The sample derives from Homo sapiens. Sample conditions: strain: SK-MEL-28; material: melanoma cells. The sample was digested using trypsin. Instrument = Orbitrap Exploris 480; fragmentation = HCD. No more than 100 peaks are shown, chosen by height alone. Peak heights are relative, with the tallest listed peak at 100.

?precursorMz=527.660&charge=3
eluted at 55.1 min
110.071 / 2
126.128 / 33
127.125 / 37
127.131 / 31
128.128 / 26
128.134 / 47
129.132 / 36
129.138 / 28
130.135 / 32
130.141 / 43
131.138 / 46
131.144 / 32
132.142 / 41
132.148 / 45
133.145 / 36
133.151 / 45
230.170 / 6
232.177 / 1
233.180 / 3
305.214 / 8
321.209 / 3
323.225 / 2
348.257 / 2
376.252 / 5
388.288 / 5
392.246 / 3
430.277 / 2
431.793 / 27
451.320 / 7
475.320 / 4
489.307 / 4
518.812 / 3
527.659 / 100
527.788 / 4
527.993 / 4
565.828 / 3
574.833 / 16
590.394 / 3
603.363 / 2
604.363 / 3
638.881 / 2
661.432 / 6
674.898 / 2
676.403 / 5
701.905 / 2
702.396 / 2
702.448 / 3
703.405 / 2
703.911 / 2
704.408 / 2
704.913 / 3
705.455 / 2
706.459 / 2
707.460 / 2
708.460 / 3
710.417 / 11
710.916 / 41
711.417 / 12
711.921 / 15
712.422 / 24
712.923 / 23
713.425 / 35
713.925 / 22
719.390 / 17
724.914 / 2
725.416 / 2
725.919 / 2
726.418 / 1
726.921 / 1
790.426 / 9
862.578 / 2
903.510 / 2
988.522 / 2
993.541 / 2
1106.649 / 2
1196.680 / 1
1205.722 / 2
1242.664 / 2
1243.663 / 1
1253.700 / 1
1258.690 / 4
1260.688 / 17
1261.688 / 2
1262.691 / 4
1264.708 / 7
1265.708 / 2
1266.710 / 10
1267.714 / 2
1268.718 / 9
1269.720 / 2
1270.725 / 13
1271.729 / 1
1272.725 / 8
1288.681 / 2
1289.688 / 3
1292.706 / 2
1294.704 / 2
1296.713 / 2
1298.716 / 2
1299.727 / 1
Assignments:
451.320 y1
862.578 y5
431.793 y5^2+
489.307 y6^2+
1106.649 y7
1205.722 y8
603.363 y8^2+
376.252 b1
475.320 b2
604.363 b3
719.390 b4
790.426 b5
903.510 b6
565.828 b8^2+
590.394 y2-NH3
661.432 y3-NH3
348.257 a1
527.659 precursor^3+
305.214 intact tag
126.128 reporter ion
127.125 reporter ion
127.131 reporter ion
128.128 reporter ion
128.134 reporter ion
129.132 reporter ion
129.138 reporter ion
130.135 reporter ion
130.141 reporter ion
131.138 reporter ion
131.144 reporter ion
132.142 reporter ion
132.148 reporter ion
133.145 reporter ion
133.151 reporter ion
527.993 precursor^3+ isotope
Potential peptides:
* [TMTpro]-AVEDAIARK[TMTpro]: near certain, 99%
Modified residues: a TMTpro tag on the N-terminus and a TMTpro tag on K9; Calculated mass: 1579.9543 Da; Backbone bonds with an ion: 7 of 8; Protein's organism: Homo sapiens; Observed mass: 1579.958 Da; Stretches of unproven order: A7-R8